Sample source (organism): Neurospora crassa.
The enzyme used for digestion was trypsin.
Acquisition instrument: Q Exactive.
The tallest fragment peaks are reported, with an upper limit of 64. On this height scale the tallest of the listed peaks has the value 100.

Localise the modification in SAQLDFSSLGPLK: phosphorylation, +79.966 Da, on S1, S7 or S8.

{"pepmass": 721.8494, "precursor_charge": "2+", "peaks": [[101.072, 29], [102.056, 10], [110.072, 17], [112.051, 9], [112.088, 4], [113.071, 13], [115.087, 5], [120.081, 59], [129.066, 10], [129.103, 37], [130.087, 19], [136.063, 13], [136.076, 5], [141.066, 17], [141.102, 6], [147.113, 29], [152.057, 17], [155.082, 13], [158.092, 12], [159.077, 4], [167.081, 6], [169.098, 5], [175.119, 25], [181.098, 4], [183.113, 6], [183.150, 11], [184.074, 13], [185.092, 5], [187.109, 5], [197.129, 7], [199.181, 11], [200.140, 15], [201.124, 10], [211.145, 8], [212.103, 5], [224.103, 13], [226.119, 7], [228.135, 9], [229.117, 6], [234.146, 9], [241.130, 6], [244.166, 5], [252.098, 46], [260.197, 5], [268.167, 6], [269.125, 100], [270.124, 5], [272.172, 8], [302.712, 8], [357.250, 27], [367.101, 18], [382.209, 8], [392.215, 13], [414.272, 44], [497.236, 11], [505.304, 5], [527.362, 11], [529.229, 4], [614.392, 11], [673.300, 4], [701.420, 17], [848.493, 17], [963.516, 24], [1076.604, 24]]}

S1, not S7, is consistent with b3 at 367.101, y9 at 963.516 and y10 at 1076.604. The site that agrees with b3 at 367.101, y9 at 963.516 and y10 at 1076.604 is S1 and not S8. The location is S1: S[Phospho]AQLDFSSLGPLK.

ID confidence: 99%
Fragment assignments: 101.072 = Imm-Q | 120.081 = Imm-F | 129.103 = y1-H2O | 130.087 = y1-NH3 | 141.066 = b2-H3PO4 | 147.113 = y1 | 155.082 = internal-GP | 183.113 = internal-SL-H2O | 183.150 = internal-PL-CO | 201.124 = internal-SL | 211.145 = internal-PL | 229.117 = internal-LD | 260.197 = y2 | 268.167 = internal-LGP | 269.125 = b3-H3PO4 | 357.250 = y3 | 367.101 = b3 | 382.209 = b4-H3PO4 | 414.272 = y4 | 497.236 = b5-H3PO4 | 614.392 = y6 | 701.420 = y7 | 848.493 = y8 | 963.516 = y9 | 1076.604 = y10